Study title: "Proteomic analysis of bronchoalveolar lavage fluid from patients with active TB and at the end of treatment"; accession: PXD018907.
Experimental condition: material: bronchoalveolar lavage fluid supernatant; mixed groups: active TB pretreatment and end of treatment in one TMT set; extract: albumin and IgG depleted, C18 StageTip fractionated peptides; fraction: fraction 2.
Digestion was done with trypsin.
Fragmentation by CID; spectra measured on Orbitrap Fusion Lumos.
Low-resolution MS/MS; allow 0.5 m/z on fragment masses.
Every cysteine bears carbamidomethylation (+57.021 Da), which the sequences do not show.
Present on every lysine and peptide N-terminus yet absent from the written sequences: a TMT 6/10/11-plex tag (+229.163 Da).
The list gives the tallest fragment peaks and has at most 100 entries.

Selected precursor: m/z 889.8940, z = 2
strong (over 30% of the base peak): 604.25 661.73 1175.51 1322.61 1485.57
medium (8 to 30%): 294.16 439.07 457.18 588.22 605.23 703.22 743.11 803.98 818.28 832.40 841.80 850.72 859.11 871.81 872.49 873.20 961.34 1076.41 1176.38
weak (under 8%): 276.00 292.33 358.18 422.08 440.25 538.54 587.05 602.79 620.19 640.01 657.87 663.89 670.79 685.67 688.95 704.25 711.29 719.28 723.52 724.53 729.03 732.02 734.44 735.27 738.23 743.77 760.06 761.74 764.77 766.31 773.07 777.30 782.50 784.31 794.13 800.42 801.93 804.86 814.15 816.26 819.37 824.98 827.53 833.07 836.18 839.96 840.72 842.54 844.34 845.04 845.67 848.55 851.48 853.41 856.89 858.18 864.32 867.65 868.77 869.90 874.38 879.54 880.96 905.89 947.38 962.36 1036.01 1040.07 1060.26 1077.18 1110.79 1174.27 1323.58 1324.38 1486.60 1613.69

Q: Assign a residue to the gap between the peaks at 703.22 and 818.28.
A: That is a gap of 115.06, so it matches aspartate (D) (residue mass 115.03).

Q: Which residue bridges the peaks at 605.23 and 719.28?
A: The gap comes to 114.05. The residue that fits is asparagine (N), residue mass 114.04.

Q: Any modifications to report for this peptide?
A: Yes. What should be reported: oxidation on M12.

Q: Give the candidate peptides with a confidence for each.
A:
1) DMENLEDVFYQM(ox) - 99%

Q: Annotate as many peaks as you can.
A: 294.16 -> y2, 439.07 -> y3-H2O, 440.25 -> y3-H2O 13C, 457.18 -> y3, 588.22 -> b3-NH3, 604.25 -> y4, 605.23 -> b3, 703.22 -> y5, 704.25 -> y5 13C, 719.28 -> b4, 818.28 -> y6, 819.37 -> y6 13C, 832.40 -> b5, 947.38 -> y7, 961.34 -> b6, 962.36 -> b6 13C, 1076.41 -> b7, 1175.51 -> b8, 1176.38 -> b8 13C, 1322.61 -> b9, 1323.58 -> b9 13C, 1485.57 -> b10, 1486.60 -> b10 13C, 1613.69 -> b11

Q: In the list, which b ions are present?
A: b3, b4, b5, b6, b7, b8, b9, b10 and b11.

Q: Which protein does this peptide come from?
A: Complement factor B (CFB, P00751), residues 457 to 468.